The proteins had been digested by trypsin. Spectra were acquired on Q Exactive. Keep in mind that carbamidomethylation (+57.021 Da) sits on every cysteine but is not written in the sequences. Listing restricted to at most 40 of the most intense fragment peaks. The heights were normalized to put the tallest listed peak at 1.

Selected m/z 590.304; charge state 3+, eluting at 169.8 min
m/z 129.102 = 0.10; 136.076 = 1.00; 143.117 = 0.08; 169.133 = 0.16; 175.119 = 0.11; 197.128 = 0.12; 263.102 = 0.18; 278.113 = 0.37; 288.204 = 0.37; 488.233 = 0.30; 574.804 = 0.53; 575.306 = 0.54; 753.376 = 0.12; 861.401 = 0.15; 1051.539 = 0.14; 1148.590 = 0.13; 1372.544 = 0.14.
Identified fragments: y1 +R at 175.119; y2 +L at 288.204; y9 at 1051.539; y10 +P at 1148.590; y10^2 at 574.804; b3 +GGY at 278.113; internal-PV-CO at 169.133; internal-PV at 197.128; immonium Y at 136.076; y10^2 M+1 at 575.306
Putative peptide: GGYFPVPPVDSLHDLR, 90%
Mods: none; Theoretical neutral mass: 1767.8944 Da; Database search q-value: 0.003; Neutral mass: 1767.890 Da